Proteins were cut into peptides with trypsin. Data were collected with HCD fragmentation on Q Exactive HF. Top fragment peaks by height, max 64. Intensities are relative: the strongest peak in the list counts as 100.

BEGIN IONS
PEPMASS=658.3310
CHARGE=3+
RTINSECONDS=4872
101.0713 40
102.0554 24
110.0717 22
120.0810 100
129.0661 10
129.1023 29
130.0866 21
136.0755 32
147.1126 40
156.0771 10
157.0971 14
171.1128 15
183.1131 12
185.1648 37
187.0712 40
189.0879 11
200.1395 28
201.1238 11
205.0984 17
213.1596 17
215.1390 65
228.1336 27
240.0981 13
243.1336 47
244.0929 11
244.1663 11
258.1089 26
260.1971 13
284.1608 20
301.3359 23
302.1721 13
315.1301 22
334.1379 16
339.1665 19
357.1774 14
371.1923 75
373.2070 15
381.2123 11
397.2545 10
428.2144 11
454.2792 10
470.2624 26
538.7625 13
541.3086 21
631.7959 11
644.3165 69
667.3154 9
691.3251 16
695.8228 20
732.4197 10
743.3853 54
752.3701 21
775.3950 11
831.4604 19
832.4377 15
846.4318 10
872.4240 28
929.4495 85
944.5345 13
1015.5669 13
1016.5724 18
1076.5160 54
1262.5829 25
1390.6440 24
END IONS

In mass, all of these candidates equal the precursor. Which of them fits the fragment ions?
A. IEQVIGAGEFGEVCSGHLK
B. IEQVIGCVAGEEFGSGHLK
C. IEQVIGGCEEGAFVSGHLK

IEQVIGAGEFGEVCSGHLK, candidate A. Count of matched b and y ions: 20 for A, 14 for B and 13 for C.

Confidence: 99%
Assigned peaks: 120.0810 is immonium F, 929.4495 is y9, 371.1923 is b3, 644.3165 is y6, 215.1390 is a2, 743.3853 is y7, 1076.5160 is y10, 243.1336 is b2, 101.0713 is immonium Q, 187.0712 is internal GE, 147.1126 is y1, 185.1648 is internal VI-CO, 129.1023 is y1-H2O, 200.1395 is internal QV-CO, 872.4240 is y8, 228.1336 is internal QV, 470.2624 is b4, 258.1089 is internal EQ, 1262.5829 is y12, 1390.6440 is y14, 102.0554 is immonium E, 315.1301 is internal GAGE, 110.0717 is immonium H, 130.0866 is y1-NH3, 752.3701 is y15++, 541.3086 is y5, 695.8228 is y14++, 339.1665 is internal EQV-H2O, 213.1596 is internal VI, 205.0984 is internal FG, 334.1379 is internal GEF, 171.1128 is internal IG, 357.1774 is internal EQV, 240.0981 is internal EQ-H2O, 260.1971 is y2, 538.7625 is y10++, 631.7959 is y12++, 129.0661 is internal GA, 454.2792 is y4, 397.2545 is y3, 667.3154 is y13++
Probably co-isolated: TSIAIDTIINQK/2 at m/z 658.87, with 189.0879 is b2, 302.1721 is b3, 373.2070 is b4, 831.4604 is y7, 944.5345 is y8